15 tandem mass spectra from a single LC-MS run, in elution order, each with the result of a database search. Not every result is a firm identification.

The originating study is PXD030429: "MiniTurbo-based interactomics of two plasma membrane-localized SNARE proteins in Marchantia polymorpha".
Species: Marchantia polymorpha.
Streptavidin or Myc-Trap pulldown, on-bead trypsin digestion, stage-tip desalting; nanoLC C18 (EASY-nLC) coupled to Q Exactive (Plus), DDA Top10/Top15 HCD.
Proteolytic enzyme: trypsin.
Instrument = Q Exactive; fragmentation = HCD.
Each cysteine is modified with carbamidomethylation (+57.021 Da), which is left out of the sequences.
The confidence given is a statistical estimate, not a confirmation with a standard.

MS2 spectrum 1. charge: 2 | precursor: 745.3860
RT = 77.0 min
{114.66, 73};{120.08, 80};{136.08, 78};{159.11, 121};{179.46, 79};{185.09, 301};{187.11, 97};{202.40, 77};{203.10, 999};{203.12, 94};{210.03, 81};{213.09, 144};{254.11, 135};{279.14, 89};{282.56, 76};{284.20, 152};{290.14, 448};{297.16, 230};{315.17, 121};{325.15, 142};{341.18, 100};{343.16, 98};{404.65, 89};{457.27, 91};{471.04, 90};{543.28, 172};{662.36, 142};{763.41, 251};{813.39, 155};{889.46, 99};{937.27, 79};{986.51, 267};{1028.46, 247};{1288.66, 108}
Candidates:
1. VSPQHLTPSPGVSPS 90%
PTMs: none | Monoisotopic mass: 1488.7573 Da | Intensity explained: 47% | Residues whose order the peaks leave open: V1-S2, P3-L6, P8-S9, P10-V12, P14-S15
Identified fragments: y2 203.10, y3 290.14, y6 543.28, b2 187.11, b6 662.36, b7 763.41, y2-H2O 185.09, a2 159.11, internal SPGV 341.18

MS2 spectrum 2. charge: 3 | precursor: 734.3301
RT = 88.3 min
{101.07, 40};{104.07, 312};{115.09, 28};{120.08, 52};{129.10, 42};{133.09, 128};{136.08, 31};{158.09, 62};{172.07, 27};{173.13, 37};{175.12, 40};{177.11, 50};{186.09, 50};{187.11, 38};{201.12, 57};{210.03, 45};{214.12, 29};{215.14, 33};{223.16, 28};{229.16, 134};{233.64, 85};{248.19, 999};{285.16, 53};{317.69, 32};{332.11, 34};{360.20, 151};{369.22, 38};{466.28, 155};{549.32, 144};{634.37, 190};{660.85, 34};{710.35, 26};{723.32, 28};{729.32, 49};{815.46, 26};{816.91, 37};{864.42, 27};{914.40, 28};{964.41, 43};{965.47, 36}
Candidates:
1. NAVQDELM[Oxidation]EGMTDDPAPPPR with an M+2 precursor 45%
2. NAVQDELMEGM[Oxidation]TDDPAPPPR with an M+2 precursor 40%
Localization is not certain.
Identified fragments (best match): y1 175.12, y3 369.22, y4 466.28, y4++ 233.64, y6 634.37, y6++ 317.69, y8 864.42, y9 965.47, b2 186.09, b3 285.16, a2 158.09, internal TDD 332.11, immonium Q 101.07

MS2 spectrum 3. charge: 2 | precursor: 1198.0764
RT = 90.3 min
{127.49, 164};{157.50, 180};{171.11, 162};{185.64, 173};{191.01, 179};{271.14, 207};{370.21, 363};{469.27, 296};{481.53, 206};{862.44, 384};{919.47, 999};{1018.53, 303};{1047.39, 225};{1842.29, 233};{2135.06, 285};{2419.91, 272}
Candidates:
1. VAAQVDDGPCVTYVGPGGSGNFVK with an M+1 precursor 90%
PTMs: only the fixed ones | Monoisotopic mass: 2393.1322 Da | Intensity explained: 54% | From protein: 6-phosphogluconate dehydrogenase, decarboxylating (Mp_6g16320, A0AAF6BSN3) | Residues whose order the peaks leave open: V1-A2, A3-Q4, D6-Y13, P16-K24
Identified fragments: y9 862.44, y10 919.47, y11 1018.53, b2 171.11, b4 370.21, b5 469.27

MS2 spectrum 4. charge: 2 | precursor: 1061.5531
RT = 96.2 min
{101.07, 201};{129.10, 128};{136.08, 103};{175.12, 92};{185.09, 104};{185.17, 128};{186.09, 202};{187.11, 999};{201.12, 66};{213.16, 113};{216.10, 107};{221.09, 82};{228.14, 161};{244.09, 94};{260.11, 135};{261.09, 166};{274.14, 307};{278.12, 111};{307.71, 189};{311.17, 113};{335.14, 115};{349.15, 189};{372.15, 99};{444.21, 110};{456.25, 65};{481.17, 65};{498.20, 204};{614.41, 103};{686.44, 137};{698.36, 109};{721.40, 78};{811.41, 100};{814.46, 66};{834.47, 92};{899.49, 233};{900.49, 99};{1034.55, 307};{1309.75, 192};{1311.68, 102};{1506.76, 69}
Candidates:
1. VINEQNISESKVALVYGQM 90%
PTMs: none | Monoisotopic mass: 2121.0776 Da | Intensity explained: 31% | From protein: ATP synthase subunit beta, chloroplastic (atpB, P06284) | Residues whose order the peaks leave open: V1-I2, N3-E4, Q5-N6, I7-V15, Q18-M19
Identified fragments: y2 278.12, y3 335.14, y4 498.20, b2 213.16, b4 456.25, b6 698.36, y2-H2O 260.11, y2-NH3 261.09, y4-NH3 481.17, a2 185.17, internal YGQ 349.15, internal NEQ 372.15, internal NISE 444.21, immonium Q 101.07, immonium Y 136.08

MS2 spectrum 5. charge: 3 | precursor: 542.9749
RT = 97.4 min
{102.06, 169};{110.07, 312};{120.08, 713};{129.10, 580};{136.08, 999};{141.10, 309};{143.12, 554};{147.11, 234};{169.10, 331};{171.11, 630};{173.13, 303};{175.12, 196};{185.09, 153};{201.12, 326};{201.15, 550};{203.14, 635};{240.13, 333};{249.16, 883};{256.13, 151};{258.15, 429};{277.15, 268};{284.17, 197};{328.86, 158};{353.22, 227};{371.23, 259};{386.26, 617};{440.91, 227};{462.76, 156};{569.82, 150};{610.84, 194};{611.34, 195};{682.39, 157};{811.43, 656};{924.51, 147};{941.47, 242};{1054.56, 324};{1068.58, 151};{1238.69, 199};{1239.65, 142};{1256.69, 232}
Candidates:
1. VASLLEGRLETSPALA 85%
PTMs: none | Monoisotopic mass: 1625.8988 Da | Intensity explained: 29% | From protein: C-CAP/cofactor C-like domain-containing protein (AXG93_613s1030, A0A176VNS2) | Residues whose order the peaks leave open: V1-A2, L5-S12, P13-A14, L15-A16
Identified fragments: y2 203.14, b2 171.11, b3 258.15, b4 371.23, b12 1256.69, b3-H2O 240.13, b4-H2O 353.22, b12-H2O 1238.69, b12-NH3 1239.65, a2 143.12, internal SPA 256.13, immonium E 102.06

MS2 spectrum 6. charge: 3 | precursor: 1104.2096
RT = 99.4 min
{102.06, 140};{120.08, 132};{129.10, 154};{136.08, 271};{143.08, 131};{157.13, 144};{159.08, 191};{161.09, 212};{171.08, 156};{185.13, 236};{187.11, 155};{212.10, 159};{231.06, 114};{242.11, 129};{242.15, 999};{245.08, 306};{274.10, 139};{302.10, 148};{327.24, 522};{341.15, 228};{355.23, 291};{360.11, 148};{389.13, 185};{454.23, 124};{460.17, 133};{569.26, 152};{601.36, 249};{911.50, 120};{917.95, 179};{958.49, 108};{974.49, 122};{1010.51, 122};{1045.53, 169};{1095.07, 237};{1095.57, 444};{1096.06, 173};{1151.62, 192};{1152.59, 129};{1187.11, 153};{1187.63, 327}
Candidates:
1. ALGLPNEIDGNYLSGVHPELVLASADDETSAAA with an M+1 precursor 90%
PTMs: none | Monoisotopic mass: 3308.6048 Da | Intensity explained: 63% | From protein: Thiamine thiazole synthase, chloroplastic (THI1, A0A176WS53) | Residues whose order the peaks leave open: A1-L2, P5-L20, A23-A31
Identified fragments: y2 161.09, b2 185.13, b3 242.15, b4 355.23, b20++ 1045.53, b21++ 1095.07, b22++ 1151.62, y2-H2O 143.08, y19-H2O++ 917.95, a2 157.13, a4 327.24, internal SAD 274.10, internal ADD 302.10, internal PNE 341.15, internal DDE 360.11, internal SADD 389.13, internal LPNE 454.23, internal PNEID 569.26, immonium E 102.06, immonium Y 136.08, b21++ isotope 1095.57

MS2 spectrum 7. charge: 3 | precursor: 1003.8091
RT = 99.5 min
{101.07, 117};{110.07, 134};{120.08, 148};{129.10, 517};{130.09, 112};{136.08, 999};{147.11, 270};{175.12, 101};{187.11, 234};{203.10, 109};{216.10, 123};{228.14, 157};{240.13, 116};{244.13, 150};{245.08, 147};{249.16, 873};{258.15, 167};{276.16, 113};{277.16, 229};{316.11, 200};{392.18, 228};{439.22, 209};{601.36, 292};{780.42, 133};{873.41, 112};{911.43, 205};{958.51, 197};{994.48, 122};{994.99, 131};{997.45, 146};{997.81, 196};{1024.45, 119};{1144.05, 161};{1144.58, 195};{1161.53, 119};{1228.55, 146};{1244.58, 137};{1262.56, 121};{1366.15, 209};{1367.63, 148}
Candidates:
1. YIDEAEGLEKIENLQTHDNNEIYEK with an M+2 precursor 70%
2. YIDEAEGLEKIEN[Deamidated]LQTHDNNEIYEK with an M+1 precursor 15%
The extra dalton could be deamidation or an isotope peak.
From protein: Importin subunit alpha (AXG93_154s1720, A0A176VIB3)
Identified fragments (best match): y1 147.11, y2 276.16, y3 439.22, y8 1024.45, y9 1161.53, y10 1262.56, y16++ 994.48, y19++ 1144.05, y23++ 1366.15, b2 277.16, b3 392.18, b21++ 1228.55, y1-H2O 129.10, y1-NH3 130.09, y2-H2O 258.15, b8-H2O 873.41, a2 249.16, p-NH3+++ 997.45, internal NL 228.14, internal DE 245.08, internal DEA 316.11, immonium Q 101.07, immonium H 110.07, immonium Y 136.08

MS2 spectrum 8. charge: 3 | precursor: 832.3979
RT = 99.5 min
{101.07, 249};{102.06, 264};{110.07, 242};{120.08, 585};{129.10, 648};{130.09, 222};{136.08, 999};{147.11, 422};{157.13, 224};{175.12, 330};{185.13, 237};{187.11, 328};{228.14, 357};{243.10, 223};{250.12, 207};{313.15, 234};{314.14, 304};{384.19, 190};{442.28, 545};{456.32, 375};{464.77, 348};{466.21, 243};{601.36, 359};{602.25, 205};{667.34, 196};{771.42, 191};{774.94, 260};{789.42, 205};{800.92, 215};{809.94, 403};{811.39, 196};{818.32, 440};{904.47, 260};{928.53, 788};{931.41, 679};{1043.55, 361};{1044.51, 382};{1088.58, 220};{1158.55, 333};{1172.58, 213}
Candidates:
1. SDRGADSELLN[Deamidated]YEDPFNNPLVK with an M+1 precursor 50%
2. SDRGADSELLNYEDPFNNPLVK with an M+2 precursor 40%
The extra dalton could be deamidation or an isotope peak.
From protein: Protein MULTIPLE CHLOROPLAST DIVISION SITE 1 (AXG93_3242s1170, A0A176WJG0)
Identified fragments (best match): y1 147.11, y4 456.32, y8 928.53, y8++ 464.77, y9 1043.55, y10 1172.58, b6 602.25, b8 818.32, b9 931.41, b9++ 466.21, b10 1044.51, y1-H2O 129.10, y1-NH3 130.09, immonium E 102.06, immonium F 120.08, immonium Y 136.08

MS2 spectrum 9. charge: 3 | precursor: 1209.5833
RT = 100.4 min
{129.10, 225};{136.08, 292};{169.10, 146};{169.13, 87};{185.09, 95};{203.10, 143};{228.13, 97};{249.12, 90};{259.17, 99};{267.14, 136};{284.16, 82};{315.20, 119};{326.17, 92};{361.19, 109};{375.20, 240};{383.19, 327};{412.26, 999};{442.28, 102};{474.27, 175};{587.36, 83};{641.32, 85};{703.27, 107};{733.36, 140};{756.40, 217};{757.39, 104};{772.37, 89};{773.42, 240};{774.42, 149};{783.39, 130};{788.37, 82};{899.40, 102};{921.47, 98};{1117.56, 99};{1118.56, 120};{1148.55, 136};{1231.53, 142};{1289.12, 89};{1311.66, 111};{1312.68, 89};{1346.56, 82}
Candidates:
1. SPNM[Oxidation]EQPVKNVAATVVQQDLLDGTDWMNDPPAK with an M+2 precursor 85%
PTMs: oxidation on M4 | Monoisotopic mass: 3623.7236 Da | Intensity explained: 42% | From protein: VHS domain-containing protein (AXG93_3005s1230, A0A176WLE0) | Residues whose order the peaks leave open: S1-P2, N3-Q6, P7-V8, K9-A12, A13-L21, G23-W26, N28-D29, P31-K33
Identified fragments: y3 315.20, y4 412.26, y6 641.32, y7 772.37, y11 1231.53, y12 1346.56, b2 185.09, b6 703.27, b8 899.40, b12 1311.66, y1-H2O 129.10, y21-H2O++ 1148.55, b14-H2O++ 733.36, b15-NH3++ 783.39

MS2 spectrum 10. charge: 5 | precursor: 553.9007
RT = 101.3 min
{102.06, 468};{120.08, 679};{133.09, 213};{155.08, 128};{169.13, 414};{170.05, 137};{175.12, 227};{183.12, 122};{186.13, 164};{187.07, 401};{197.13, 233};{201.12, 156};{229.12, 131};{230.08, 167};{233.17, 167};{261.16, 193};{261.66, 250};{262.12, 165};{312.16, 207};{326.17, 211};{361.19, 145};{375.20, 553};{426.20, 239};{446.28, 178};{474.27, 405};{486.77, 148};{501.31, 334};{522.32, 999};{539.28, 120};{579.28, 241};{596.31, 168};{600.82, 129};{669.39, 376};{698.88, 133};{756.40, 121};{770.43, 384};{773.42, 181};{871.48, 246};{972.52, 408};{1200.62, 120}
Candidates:
1. IFNVLGEPVDNLGPVEVTTTFPIHR with an M+1 precursor 98%
PTMs: none | Monoisotopic mass: 2763.4596 Da | Intensity explained: 90% | From protein: ATP synthase subunit beta, chloroplastic (atpB, P06284) | Residues whose order the peaks leave open: I1-F2, L5-E7, P8-G13, P14-V15, E16-V17, P22-H24
Identified fragments: y1 175.12, y4 522.32, y4++ 261.66, y5 669.39, y6 770.43, y7 871.48, y8 972.52, y8++ 486.77, y10 1200.62, y10++ 600.82, y12++ 698.88, b2 261.16, b3 375.20, b4 474.27, b7 773.42, b7-NH3 756.40, a2 233.17, a4 446.28, internal GP 155.08, internal PV-CO 169.13, internal VT-H2O 183.12, internal GE 187.07, internal PV 197.13, internal VT 201.12, internal VE 229.12, internal DN 230.08, internal FN 262.12, internal PVD 312.16, internal EPV 326.17, internal FNV 361.19, internal PVDN 426.20, internal PVDNL 539.28, internal PVDNLG 596.31, immonium E 102.06, immonium F 120.08

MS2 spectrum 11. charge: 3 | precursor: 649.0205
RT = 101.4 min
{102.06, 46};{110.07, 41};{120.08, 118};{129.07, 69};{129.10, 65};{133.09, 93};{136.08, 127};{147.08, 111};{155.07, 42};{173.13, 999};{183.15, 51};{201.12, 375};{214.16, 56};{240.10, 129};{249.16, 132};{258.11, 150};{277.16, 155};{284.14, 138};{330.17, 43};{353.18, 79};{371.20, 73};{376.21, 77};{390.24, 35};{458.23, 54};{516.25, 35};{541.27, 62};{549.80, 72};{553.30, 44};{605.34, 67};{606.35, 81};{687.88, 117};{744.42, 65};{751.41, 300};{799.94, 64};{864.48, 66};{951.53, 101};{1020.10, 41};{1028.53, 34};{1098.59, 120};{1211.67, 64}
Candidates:
1. SLEQIYLFSLPIKEHQ 99%
PTMs: none | Monoisotopic mass: 1944.0357 Da | Intensity explained: 91% | Residues whose order the peaks leave open: S1-L2, P11-I12, K13-E14
Identified fragments: y1 147.08, y2 284.14, y4 541.27, y6 751.41, y6++ 376.21, y7 864.48, y8 951.53, y9 1098.59, y9++ 549.80, y10 1211.67, y10++ 606.35, y11++ 687.88, y12++ 744.42, b2 201.12, b3 330.17, b4 458.23, y1-H2O 129.07, y13-NH3++ 799.94, b5-H2O 553.30, a2 173.13, internal EQ-H2O 240.10, internal IY-CO 249.16, internal EQ 258.11, internal IY 277.16, internal LEQ-H2O 353.18, internal LEQ 371.20, internal IYL 390.24, internal PIKEH 605.34, immonium E 102.06, immonium H 110.07, immonium F 120.08, immonium Y 136.08

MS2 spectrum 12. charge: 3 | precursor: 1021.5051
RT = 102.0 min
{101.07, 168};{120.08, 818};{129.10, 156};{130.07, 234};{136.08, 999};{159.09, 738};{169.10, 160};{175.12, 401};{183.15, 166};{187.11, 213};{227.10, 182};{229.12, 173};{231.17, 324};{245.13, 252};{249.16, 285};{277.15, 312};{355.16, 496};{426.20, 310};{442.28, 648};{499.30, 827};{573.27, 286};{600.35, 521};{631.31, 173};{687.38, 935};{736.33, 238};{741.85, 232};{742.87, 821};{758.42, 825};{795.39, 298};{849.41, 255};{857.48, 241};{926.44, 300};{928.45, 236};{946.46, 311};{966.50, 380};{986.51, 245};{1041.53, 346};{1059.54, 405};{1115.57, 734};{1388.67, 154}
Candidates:
1. AVASHDTIMTLSSWATSSVEEVASTGPGIR with an M+2 precursor 90%
PTMs: none | Monoisotopic mass: 3059.4870 Da | Intensity explained: 52% | Residues whose order the peaks leave open: A1-I8, T10-V19, P27-I29
Identified fragments: y1 175.12, y4 442.28, y5 499.30, y6 600.35, y7 687.38, y8 758.42, y9 857.48, y10 986.51, y11 1115.57, b8 795.39, b9 926.44, y21-NH3++ 1059.54, b14-H2O++ 741.85, internal SV-H2O 169.10, internal SV 187.11, internal VE 229.12, internal IM 245.13, immonium W 159.09

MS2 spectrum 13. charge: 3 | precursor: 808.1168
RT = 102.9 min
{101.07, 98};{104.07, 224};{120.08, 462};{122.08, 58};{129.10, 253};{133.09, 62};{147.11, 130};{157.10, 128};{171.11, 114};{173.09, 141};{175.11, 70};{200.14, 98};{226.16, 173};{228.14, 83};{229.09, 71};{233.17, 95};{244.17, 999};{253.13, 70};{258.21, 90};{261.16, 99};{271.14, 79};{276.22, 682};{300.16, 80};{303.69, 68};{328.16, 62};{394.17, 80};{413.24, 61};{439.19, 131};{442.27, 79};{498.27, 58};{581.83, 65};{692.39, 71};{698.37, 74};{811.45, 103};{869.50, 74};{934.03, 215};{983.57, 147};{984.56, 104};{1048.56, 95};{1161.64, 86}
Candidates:
1. VGNGQVEQLIQQAKDELTLIPK with an M+1 precursor 90%
PTMs: none | Monoisotopic mass: 2420.3275 Da | Intensity explained: 50% | From protein: NADH dehydrogenase [ubiquinone] 1 alpha subcomplex subunit 5 (AXG93_2024s1100, A0A176VJ67) | Residues whose order the peaks leave open: Q8-I10, Q11-I20
Identified fragments: y1 147.11, y2 244.17, y12++ 692.39, y15++ 869.50, y16++ 934.03, y17++ 983.57, y21++ 1161.64, b2 157.10, b3 271.14, b4 328.16, y2-H2O 226.16, b3-H2O 253.13, b5-NH3 439.19, a2 129.10, internal AK 200.14, internal QV 228.14, internal GNG 229.09, immonium Q 101.07

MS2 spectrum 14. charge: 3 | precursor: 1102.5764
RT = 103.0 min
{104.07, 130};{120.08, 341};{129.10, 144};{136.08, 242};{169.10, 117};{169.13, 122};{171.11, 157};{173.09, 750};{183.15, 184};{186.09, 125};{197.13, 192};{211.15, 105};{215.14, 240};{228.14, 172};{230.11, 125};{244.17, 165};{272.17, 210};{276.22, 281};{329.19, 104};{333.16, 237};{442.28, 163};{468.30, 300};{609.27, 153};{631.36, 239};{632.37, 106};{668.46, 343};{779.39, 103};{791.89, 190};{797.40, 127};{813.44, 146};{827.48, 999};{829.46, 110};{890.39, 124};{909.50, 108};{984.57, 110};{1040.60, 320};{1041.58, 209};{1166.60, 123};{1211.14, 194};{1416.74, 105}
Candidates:
1. ANFFEPAGLETLDVGNVLTQFGGVPVYPVPR with an M+2 precursor 90%
PTMs: none | Monoisotopic mass: 3302.6976 Da | Intensity explained: 39% | Residues whose order the peaks leave open: A1-N2, F4-E5, P6-L18, T19-F21, G22-V24, P25-V26, P28-V29, P30-R31
Identified fragments: y2 272.17, y4 468.30, y5 631.36, y7 827.48, y10 1040.60, y13 1416.74, b2 186.09, b3 333.16, b5 609.27, immonium F 120.08, immonium Y 136.08

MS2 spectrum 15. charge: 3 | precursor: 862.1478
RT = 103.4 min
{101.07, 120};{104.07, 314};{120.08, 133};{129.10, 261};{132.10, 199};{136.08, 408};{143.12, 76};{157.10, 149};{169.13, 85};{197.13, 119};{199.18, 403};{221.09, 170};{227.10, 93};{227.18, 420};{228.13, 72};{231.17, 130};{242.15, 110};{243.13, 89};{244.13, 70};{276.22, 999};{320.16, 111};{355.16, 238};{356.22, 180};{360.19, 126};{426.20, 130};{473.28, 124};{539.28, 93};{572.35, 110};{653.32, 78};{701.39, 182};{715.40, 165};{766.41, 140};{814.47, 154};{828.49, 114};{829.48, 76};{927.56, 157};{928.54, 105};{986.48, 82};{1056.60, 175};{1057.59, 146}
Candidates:
1. LLEPVYLVEIQAPEQALGGIYGVL 90%
PTMs: none | Monoisotopic mass: 2583.4200 Da | Intensity explained: 53% | From protein: Tr-type G domain-containing protein (AXG93_1040s1360, A0A176VGF7) | Residues whose order the peaks leave open: P4-Y6, I10-G22
Identified fragments: y1 132.10, y2 231.17, b2 227.18, b3 356.22, b6 715.40, b7 828.49, b8 927.56, b9 1056.60, a2 199.18, internal LGG 228.13, internal ALG 242.15, internal YGV 320.16, internal PEQ 355.16, internal PVY 360.19, internal QAPE 426.20, internal PVYL 473.28, internal PEQAL 539.28, internal PVYLV 572.35, internal PVYLVE 701.39, immonium Q 101.07, immonium Y 136.08